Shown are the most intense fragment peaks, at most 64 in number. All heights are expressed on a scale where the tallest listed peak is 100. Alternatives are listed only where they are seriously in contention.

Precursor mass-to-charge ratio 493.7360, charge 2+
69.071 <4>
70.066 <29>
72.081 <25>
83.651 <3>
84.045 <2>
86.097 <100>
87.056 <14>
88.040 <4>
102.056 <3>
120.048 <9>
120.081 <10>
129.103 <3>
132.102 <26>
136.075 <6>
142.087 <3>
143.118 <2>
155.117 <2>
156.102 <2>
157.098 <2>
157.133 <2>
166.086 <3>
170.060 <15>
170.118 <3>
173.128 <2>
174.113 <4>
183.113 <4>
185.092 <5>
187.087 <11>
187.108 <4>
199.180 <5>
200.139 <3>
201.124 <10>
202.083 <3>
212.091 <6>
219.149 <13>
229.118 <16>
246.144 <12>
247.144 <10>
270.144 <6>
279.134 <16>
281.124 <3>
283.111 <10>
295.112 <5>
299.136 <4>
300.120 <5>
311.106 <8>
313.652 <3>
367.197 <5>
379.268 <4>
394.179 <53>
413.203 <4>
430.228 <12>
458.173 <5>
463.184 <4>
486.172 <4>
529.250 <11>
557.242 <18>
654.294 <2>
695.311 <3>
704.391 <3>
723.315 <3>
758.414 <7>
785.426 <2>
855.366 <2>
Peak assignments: 132.102 [y1 +I]; 246.144 [y2 +N]; 430.228 [y4 +PS]; 247.144 [b2 +VF]; 394.179 [b3 +M(ox)]; 557.242 [b4 +Y]; 654.294 [b5 +P]; 855.366 [b7 +SN]; 229.118 [y2-NH3]; 413.203 [y4-NH3]; 723.315 [b6-H2O]; 219.149 [a2]; 529.250 [a4]; 157.098 [PS-CO internal]; 185.092 [PS internal]; 202.083 [SN internal]; 281.124 [PSN-H2O internal]; 283.111 [M(ox)Y-CO internal]; 295.112 [FM(ox) internal]; 299.136 [PSN internal]; 311.106 [M(ox)Y internal]; 458.173 [FM(ox)Y internal]; 70.066 [imm. P]; 72.081 [imm. V]; 86.097 [imm. L/I]; 87.056 [imm. N]; 120.081 [imm. F]; 136.075 [imm. Y]
Proposed sequence: VFM(ox)YPSNI
Match confidence: 99%
Alternatives: none found
Precursor error: -0.5 ppm
Bond coverage: 6 of 7
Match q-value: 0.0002

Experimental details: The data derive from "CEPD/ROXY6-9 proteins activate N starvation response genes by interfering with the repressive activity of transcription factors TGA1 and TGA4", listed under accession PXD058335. Material from Arabidopsis thaliana was analysed. Sample details: strain: Col-0; material: root; treatment: biotin 150 µM, 1 h; extract: streptavidin pull-down of biotinylated proteins. Proteolysis: trypsin. Spectrometer: Q Exactive HF. The software merged each recognised isotope cluster into one peak at charge 1.